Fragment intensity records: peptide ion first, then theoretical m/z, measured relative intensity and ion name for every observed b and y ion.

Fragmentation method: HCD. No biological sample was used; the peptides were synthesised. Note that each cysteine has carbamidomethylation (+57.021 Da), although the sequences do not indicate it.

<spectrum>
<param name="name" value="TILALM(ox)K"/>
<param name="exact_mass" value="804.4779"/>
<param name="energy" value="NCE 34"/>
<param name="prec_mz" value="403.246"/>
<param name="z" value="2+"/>
<mzs>147.113 215.139 294.148 407.232 478.269 591.353</mzs>
<intensities>100 40 42 24 17 38</intensities>
<ann>"y1" "b2" "y2" "y3" "y4" "y5"</ann>
</spectrum>

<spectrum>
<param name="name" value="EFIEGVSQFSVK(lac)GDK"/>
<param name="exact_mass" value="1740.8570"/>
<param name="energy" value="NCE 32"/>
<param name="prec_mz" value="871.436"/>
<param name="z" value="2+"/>
<mzs>147.113 277.118 319.161 390.202 519.277 612.317 618.346 676.838 705.378 733.380 798.383 852.446 980.505 1067.537 1166.605 1223.627 1352.669 1465.753 1480.732</mzs>
<intensities>67 100 35 32 57 7 27 18 25 3 7 28 35 75 4 65 16 6 7</intensities>
<ann>"y1" "b2" "y3" "b3" "y4" "y11^2+" "y5" "y12^2+" "y6" "y13^2+" "b14^2+" "y7" "y8" "y9" "y10" "y11" "y12" "y13" "b13"</ann>
</spectrum>

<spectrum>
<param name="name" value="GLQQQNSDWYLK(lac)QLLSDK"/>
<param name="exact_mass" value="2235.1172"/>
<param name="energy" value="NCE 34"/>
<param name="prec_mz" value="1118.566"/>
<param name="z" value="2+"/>
<mzs>147.113 171.113 262.140 299.171 349.172 427.230 462.256 555.289 575.340 703.398 756.363 903.515 1016.599 1179.662 1365.741 1480.768 1567.800 1681.843</mzs>
<intensities>27 35 33 45 100 18 73 7 61 54 4 67 52 43 24 21 14 13</intensities>
<ann>"y1" "b2" "y2" "b3" "y3" "b4" "y4" "b5" "y5" "y6" "b7" "y7" "y8" "y9" "y10" "y11" "y12" "y13"</ann>
</spectrum>

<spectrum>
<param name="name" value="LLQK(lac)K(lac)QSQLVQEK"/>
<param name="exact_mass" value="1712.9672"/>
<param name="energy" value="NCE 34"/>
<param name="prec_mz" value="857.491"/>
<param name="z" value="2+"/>
<mzs>147.113 227.175 276.155 355.234 404.214 442.266 503.282 555.350 616.366 680.378 744.407 744.425 755.466 831.457 959.516 1098.615 1159.632 1211.699 1359.748 1487.806</mzs>
<intensities>23 26 36 40 52 24 62 27 36 10 18 18 13 74 74 11 100 10 62 9</intensities>
<ann>"y1" "b2" "y2" "b3" "y3" "b6^2+" "y4" "b4" "y5" "y10^2+" "y11^2+" "y6" "b5" "y7" "y8" "b8" "y9" "b9" "y10" "y11"</ann>
</spectrum>

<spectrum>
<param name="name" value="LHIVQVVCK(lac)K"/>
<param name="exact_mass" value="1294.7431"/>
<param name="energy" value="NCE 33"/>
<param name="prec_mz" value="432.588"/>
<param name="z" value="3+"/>
<mzs>147.113 251.150 296.184 347.229 364.234 463.303 591.361 690.430</mzs>
<intensities>14 100 6 49 91 45 43 17</intensities>
<ann>"y1" "b2" "b5^2+" "y2" "b3" "b4" "b5" "b6"</ann>
</spectrum>